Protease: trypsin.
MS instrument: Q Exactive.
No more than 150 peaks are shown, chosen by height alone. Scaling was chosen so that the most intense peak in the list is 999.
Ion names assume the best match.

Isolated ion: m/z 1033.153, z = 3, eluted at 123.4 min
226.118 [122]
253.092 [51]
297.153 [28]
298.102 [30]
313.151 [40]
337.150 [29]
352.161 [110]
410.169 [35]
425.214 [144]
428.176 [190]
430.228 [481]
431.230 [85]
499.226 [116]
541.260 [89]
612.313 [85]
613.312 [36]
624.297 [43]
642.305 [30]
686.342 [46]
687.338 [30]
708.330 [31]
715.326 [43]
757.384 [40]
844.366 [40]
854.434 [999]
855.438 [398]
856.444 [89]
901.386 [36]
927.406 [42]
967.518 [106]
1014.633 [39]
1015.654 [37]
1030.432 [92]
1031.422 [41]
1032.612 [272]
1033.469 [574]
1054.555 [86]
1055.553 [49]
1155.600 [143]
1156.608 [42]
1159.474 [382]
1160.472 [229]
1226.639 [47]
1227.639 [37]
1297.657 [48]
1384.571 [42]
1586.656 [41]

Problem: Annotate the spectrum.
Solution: 430.228 [y4]; 686.342 [y7 +GAQ]; 757.384 [y8 +A]; 854.434 [y9 +P]; 967.518 [y10 +I]; 1054.555 [y11 +S]; 1155.600 [y12 +T]; 1226.639 [y13 +A]; 1297.657 [y14 +A]; 253.092 [b2 +DH]; 352.161 [b3 +V]; 499.226 [b4 +F]; 612.313 [b5 +L]; 715.326 [b6 +C]; 844.366 [b7 +E]; 901.386 [b8 +G]; 1030.432 [b9 +E]; 1159.474 [b10 +E]; 1384.571 [b12 +PQ]; 1586.656 [b14 +SD]; 541.260 [y5-NH3]; 927.406 [b17-H2O^2]; 226.118 [int(PQ)]; 297.153 [int(AQP)]; 313.151 [int(PQS)]; 425.214 [int(PAGAQ)]; 428.176 [int(PQSD)]; 642.305 [int(PQSDLT)]; 431.230 [y4 iso1]; 613.312 [b5 iso1]; 855.438 [y9 iso1]; 856.444 [y9 iso2]; 1055.553 [y11 iso1]; 1156.608 [y12 iso1]; 1160.472 [b10 iso1]; 1227.639 [y13 iso1]

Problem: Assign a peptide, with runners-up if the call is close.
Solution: DHVFLCEGEEPQSDLTAATSIPAGAQPGEK [99%]